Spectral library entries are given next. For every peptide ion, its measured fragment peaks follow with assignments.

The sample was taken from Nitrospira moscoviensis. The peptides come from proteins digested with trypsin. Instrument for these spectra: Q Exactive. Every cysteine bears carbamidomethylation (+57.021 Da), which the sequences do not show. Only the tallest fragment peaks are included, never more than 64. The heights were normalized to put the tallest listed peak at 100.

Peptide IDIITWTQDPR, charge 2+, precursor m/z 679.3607
101.072	8% [imm. Q],
102.056	26%,
104.053	5%,
110.072	11%,
114.092	7%,
115.087	7%,
120.081	20%,
129.103	53%,
130.065	9%,
130.087	5%,
133.086	15%,
136.076	14%,
143.082	13%,
143.118	5%,
147.113	7%,
159.092	23% [imm. W],
159.112	4%,
169.097	6%,
171.113	6%,
175.119	22% [y(1)],
183.113	4%,
187.108	4%,
197.129	5%,
198.124	9%,
199.071	5%,
199.181	9%,
200.103	7%,
200.140	5%,
201.124	8% [a(2)],
204.135	8%,
214.119	28%,
215.140	6%,
224.103	5%,
227.176	5%,
229.119	21% [b(2)],
242.150	5%,
255.145	6% [y(2)-17],
269.161	8%,
270.107	4%,
271.129	15%,
272.172	100% [y(2)],
274.123	6%,
287.136	5%,
302.153	5%,
303.203	4%,
317.165	5%,
342.203	13% [b(3)],
345.162	8%,
373.189	4%,
444.228	5%,
474.268	8%,
575.317	11%,
616.305	6% [y(5)],
646.393	5%,
688.399	11%,
759.473	5%,
772.433	26%,
801.485	9%,
802.371	7%,
903.434	16% [y(7)],
914.568	9%,
987.483	6%,
1016.518	5% [y(8)],
1175.643	8%
Confidence: 0.99

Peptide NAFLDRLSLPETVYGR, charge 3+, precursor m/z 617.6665
129.103	71%,
130.065	12%,
130.086	17%,
136.076	71% [imm. Y],
141.066	31%,
143.118	23%,
147.112	19%,
158.093	100% [a(2)],
159.092	29%,
169.134	13%,
171.113	10%,
173.128	18% [int LS-28],
175.120	63% [y(1)],
183.149	21% [int LP-28],
186.088	35% [b(2)],
187.144	11%,
197.128	10%,
199.108	41% [int PE-28],
199.181	37%,
201.123	13% [int LS],
211.144	15% [int LP],
227.102	35% [int PE],
227.176	12%,
228.135	11%,
232.141	10% [y(2)],
233.164	12% [int FL-28],
261.161	10% [int FL],
272.173	11%,
328.152	14% [int PET],
333.158	22% [b(3)],
344.148	13%,
378.179	14% [y(3)-17],
395.205	31% [y(3)],
402.207	13% [y(7)-18^2],
411.214	19% [y(7)^2],
494.272	16% [y(4)],
565.278	13%,
585.336	11%,
593.344	13%,
595.322	65% [y(5)],
614.327	43%,
645.864	19% [y(11)^2],
664.376	23%,
678.362	19%,
696.409	13%,
703.883	13%,
706.351	11% [y(6)-18],
714.398	13%,
724.365	38% [y(6)],
727.409	26%,
759.922	23% [y(13)^2],
821.416	82% [y(7)],
833.452	36% [y(14)^2],
833.956	49% [y(14)^2 isotope],
846.487	13%,
874.473	17%,
880.421	13%,
892.489	11%,
899.484	10% [b(8)-18],
917.488	22% [b(8)],
981.469	19%,
1002.576	34% [a(9)],
1007.517	29%,
1030.571	17% [b(9)]
Confidence: 0.99